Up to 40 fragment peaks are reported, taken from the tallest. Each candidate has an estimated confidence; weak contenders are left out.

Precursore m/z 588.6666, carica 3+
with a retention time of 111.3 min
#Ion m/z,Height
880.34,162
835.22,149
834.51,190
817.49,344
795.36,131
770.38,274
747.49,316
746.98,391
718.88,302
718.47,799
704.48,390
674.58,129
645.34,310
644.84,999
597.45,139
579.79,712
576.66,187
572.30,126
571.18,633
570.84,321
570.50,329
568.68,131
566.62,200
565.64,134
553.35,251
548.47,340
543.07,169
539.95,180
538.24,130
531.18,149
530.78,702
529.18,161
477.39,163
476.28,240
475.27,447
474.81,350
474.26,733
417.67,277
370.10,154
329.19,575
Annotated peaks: [(329.19, "y3"), (476.28, "y4"), (704.48, "y6"), (817.49, "y7"), (834.51, "b5"), (474.26, "b6 2+"), (531.18, "b7 2+"), (644.84, "b9 2+"), (718.47, "b10 2+"), (746.98, "b11 2+"), (795.36, "b12 2+")]
Candidate: (+304.21)-SELAEILDLFGPR 0.99
Calculated monoisotopic mass: 1762.9790 Da | Explained intensity: 39% | Species: Streptomyces formicae | Order not fixed by the main ion series: S1-E5, D8-L9

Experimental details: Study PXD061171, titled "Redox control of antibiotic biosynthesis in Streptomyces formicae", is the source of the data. Taxonomy: Streptomyces formicae. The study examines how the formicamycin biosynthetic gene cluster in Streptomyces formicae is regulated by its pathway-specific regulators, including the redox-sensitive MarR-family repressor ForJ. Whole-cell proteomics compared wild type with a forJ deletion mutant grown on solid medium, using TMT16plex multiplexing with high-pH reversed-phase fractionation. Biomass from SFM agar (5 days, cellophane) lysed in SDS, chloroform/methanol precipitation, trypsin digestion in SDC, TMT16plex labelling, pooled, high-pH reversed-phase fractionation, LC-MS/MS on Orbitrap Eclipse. The sample: material: whole-cell biomass; medium: SFM agar; time: 5 days growth. Digestion protease: trypsin. MS/MS on Orbitrap Eclipse, fragmentation by CID. Fragment tolerance: 0.5 m/z.